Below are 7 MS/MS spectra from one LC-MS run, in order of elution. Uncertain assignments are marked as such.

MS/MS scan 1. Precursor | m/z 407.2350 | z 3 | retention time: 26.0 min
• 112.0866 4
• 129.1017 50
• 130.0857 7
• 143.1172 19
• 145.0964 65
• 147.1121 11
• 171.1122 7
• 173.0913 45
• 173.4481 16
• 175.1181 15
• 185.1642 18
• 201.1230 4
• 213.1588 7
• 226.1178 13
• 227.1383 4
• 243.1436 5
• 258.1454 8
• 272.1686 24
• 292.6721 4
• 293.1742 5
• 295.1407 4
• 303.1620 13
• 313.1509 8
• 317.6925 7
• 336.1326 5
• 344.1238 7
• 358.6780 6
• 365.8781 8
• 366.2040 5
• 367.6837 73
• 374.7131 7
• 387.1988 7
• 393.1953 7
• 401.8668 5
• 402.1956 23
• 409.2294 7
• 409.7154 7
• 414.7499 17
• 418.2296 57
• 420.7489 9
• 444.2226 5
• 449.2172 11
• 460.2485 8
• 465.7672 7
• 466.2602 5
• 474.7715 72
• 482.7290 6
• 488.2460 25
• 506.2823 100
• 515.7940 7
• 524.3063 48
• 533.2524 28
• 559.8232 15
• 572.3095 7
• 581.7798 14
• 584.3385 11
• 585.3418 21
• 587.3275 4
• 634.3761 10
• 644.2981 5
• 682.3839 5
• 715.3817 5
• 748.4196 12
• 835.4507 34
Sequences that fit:
1) TAVLSNKPHPR (confidence 99%)
Elemental formula: C53H90N18O15 | Precursor error: -0.1 ppm | Bond coverage: 9 of 10 | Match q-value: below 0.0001 | Protein match: HAD family hydrolase (WMQ36_29035, A0ABV1DG80) | Residues: 107-117 | Species: Enterocloster hominis | Observed mass: 1218.683 Da
Fragment matches:
ion	m/z
immonium R-NH3	112.09
int(AV-CO)	143.12
a2	145.10
int(AV)	171.11
b2	173.09
y1	175.12
int(VL-CO)	185.16
int(LS)	201.12
int(VL)	213.16
int(NK)	243.14
y2	272.17
y5++	317.69
y6-NH3++	366.20
y6++	374.71
y3	409.23
y7-NH3++	409.72
y7++	418.23
y4	506.28
y9-NH3++	515.79
y9++	524.31
y10++	559.82
y5	634.38
y6	748.42
y7	835.45

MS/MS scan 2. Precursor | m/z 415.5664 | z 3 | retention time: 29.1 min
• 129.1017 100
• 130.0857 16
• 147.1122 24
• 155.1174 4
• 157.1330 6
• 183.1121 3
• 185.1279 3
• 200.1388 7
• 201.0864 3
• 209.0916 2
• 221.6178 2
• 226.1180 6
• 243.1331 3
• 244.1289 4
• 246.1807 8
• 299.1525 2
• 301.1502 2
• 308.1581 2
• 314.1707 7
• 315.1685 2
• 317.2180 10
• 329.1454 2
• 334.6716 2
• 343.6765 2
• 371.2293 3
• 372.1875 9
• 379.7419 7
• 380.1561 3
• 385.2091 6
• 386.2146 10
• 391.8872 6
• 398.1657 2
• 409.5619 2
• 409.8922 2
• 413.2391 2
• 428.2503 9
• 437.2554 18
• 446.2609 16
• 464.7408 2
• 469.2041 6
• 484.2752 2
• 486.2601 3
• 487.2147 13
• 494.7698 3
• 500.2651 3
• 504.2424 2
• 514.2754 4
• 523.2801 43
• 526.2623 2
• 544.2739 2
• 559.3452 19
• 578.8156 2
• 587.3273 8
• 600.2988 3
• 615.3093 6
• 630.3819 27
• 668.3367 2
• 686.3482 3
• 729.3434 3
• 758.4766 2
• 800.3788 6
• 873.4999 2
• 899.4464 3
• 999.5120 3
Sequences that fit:
1) AKGDDKAIEAVK (confidence 99%)
Elemental formula: C53H93N15O19 | Precursor error: +0.1 ppm | Bond coverage: 11 of 11 | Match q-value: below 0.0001 | Observed mass: 1243.677 Da
Fragment matches:
ion	m/z
y1-H2O	129.10
y1-NH3	130.09
y1	147.11
int(AI-CO)	157.13
b2-NH3	183.11
int(AI)	185.13
b2	200.14
int(EA)	201.09
int(IE)	243.13
int(DK)	244.13
y2	246.18
b6-H2O++	299.15
int(KGD)	301.15
b6++	308.16
int(AIE)	314.17
int(DKA)	315.17
y3	317.22
b7-H2O++	334.67
b7++	343.68
y7-NH3++	371.23
b4	372.19
y7++	379.74
int(AIEA)	385.21
y11+++	391.89
prec-H2O+++	409.56
prec-NH3+++	409.89
int(IEAV)	413.24
y4-H2O	428.25
y8++	437.26
y4	446.26
b9++	464.74
b5-H2O	469.20
y9-NH3++	486.26
b5	487.21
y9++	494.77
y10-H2O++	514.28
y10++	523.28
y5	559.35
y11-NH3++	578.82
y11++	587.33
b6	615.31
y6	630.38
b7-H2O	668.34
b7	686.35
y7	758.48
y8	873.50
b10	999.51

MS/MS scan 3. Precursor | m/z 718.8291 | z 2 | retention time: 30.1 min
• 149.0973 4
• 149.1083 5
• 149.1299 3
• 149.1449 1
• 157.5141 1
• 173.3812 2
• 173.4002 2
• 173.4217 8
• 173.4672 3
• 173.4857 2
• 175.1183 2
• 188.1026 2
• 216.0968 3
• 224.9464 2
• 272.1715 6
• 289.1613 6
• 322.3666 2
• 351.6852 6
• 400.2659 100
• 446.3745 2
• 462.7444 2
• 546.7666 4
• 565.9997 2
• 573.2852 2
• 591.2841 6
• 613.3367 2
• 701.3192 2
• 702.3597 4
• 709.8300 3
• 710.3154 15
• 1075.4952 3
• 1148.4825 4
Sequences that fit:
1) NTEFQDRQENR (confidence 99%)
Elemental formula: C57H89N21O23 | Precursor error: -0.3 ppm | Bond coverage: 5 of 10 | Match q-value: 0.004 | Protein match: Transcription termination factor Rho (rho, A0A3E2VT66) | Residues: 102-112 | Species: Enterocloster citroniae | Observed mass: 1435.644 Da
Fragment matches:
ion	m/z
y1	175.12
a2	188.10
b2	216.10
y2	289.16
y5++	351.69
y8++	546.77
y5	702.36
prec-H2O++	709.83
prec-NH3++	710.32
y8-NH3	1075.50
b9	1148.48

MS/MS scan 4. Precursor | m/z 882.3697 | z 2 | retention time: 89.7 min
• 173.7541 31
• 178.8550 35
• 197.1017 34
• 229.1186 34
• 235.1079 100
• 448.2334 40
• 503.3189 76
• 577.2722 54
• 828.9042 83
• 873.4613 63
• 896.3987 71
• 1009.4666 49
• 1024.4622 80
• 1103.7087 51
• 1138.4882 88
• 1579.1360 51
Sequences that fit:
1) YAFDENGAM(ox)TAEWSR (confidence 90%)
Elemental formula: C76H106N20O27S | Precursor error: -0.5 ppm | Bond coverage: 6 of 14 | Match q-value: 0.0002 | Protein match: Argininosuccinate lyase (GPL26_29645, A0AA41FMU1) | Residues: 208-222 | Species: Enterocloster citroniae | Observed mass: 1762.725 Da
Fragment matches:
ion	m/z
b2	235.11
y3	448.23
y4	577.27
y7	896.40
y9	1024.46
y10	1138.49

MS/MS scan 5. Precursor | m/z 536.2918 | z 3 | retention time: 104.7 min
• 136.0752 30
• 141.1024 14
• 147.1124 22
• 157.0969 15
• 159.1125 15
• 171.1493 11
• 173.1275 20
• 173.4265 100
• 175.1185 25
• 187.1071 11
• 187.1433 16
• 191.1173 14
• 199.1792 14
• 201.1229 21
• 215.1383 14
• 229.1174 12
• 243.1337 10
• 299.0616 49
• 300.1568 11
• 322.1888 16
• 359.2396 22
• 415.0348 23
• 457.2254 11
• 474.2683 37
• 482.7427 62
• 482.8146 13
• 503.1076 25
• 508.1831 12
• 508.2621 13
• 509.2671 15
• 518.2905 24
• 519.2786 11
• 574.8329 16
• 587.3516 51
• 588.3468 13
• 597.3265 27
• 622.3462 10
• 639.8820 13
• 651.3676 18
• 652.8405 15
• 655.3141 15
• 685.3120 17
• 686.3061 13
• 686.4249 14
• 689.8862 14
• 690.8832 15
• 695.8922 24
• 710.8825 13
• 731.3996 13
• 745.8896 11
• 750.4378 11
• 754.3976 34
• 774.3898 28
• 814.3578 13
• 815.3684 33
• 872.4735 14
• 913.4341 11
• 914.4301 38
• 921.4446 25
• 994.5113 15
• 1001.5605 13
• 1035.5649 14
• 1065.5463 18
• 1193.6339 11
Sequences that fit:
1) VSVQKAC[+58.0055]FVLDAIR (confidence 90%)
Protein match: Large ribosomal subunit protein uL22 (rplV, A0A3E2V8W1) | Residues: 30-43 | Species: Enterocloster citroniae | Observed mass: 1605.854 Da
Fragment matches:
ion	m/z
a2	159.11
y1	175.12
b2	187.11
int(LDA)	300.16
y3	359.24
y4	474.27
y5	587.35
y10++	597.33
y11-NH3++	652.84
y6	686.42
y12++	710.88
y13-NH3++	745.89
y13++	754.40
b7	774.39
b8	921.44
y8	994.51
y9	1065.55
y10	1193.63

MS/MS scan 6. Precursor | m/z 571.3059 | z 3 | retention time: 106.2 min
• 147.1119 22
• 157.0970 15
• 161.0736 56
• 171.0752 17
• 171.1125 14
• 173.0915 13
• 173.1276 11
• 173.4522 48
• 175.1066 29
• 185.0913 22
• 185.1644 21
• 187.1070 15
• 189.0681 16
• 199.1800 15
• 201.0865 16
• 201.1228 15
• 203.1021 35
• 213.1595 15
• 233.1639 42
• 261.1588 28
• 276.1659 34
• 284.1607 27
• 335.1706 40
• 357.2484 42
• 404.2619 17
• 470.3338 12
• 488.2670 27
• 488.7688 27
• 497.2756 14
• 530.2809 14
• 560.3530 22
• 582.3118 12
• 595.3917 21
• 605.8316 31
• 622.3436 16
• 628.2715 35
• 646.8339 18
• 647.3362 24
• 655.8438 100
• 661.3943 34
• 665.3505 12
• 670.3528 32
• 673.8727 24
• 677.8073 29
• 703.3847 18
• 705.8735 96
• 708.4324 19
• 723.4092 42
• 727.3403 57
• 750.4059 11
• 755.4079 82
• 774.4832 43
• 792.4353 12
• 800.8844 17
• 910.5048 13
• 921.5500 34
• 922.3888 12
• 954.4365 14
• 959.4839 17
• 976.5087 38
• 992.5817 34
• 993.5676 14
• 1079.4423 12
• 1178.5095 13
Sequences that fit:
1) TTVAEAM(ox)AFLTGVTKR (confidence 98%)
Elemental formula: C74H126N20O24S | Precursor error: -0.9 ppm | Bond coverage: 10 of 15 | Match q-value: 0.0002 | Protein match: Putative translation elongation factor G (CLOSTASPAR_05682, C0D8T3) | Residues: 23-38 | Species: [Clostridium] asparagiforme | Observed mass: 1710.896 Da
Fragment matches:
ion	m/z
a2	175.11
b2-H2O	185.09
b2	203.10
b3-H2O	284.16
y3	404.26
y5	560.35
y11++	605.83
y6	661.39
y12++	670.35
y13-CH4SO++	673.87
y13++	705.87
y14-CH4SO++	723.41
y14++	755.41
y7	774.48
y8	921.55
y9	992.58

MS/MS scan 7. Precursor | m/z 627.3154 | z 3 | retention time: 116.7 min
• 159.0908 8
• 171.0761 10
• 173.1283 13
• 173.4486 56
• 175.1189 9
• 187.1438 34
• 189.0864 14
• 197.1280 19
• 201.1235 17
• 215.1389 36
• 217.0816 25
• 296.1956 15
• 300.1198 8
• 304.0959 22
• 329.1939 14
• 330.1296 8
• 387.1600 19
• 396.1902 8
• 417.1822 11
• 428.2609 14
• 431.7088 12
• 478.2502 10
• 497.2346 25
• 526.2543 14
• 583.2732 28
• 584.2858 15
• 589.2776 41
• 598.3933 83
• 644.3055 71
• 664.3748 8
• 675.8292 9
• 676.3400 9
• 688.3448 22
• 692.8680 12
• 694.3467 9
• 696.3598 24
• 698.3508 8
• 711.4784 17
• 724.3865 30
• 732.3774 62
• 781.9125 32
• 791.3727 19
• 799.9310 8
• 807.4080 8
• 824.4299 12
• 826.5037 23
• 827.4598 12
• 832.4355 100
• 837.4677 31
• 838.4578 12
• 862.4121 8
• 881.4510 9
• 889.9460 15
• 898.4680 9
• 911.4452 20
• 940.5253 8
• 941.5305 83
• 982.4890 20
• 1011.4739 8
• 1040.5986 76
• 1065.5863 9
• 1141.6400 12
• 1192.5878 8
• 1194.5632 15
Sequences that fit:
1) TDTVIRPDFFVC[+58.0055]VGPR (confidence 45%)
2) TDTVLRPDFFVC[+58.0055]VGPR (confidence 45%)
Observed mass: 1878.924 Da
Fragment matches, taking the likeliest candidate:
ion	m/z
y1	175.12
a2	189.09
b2	217.08
b3-H2O	300.12
y3	329.19
int(VC[+58.0055]VG)	417.18
y4	428.26
y5	589.28
y11++	675.83
y6	688.34
y12++	732.38
y13++	781.91
y14++	832.44
y15++	889.95
b8	898.47
y8	982.49
y10	1194.56
Probably co-isolated: LTVDDIPGILAK, charge 2, m/z 627.87; its peaks: b2 215.14, y6 598.39, y7 711.48, y8 826.50, y9 941.53, y10 1040.60, y11 1141.64

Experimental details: Anaerobic cultures treated 4 h with 50 µM urolithin M6 or DMSO; cells pelleted, PBS-washed, sonicated in Tris/NaCl lysis buffer with protease inhibitors; soluble proteins analysed by untargeted LC-MS/MS on an Orbitrap Fusion. The sample: material: cell lysate; treatment: vehicle (DMSO); time: 4 h. Protein cleavage by trypsin. Recorded on Orbitrap Fusion.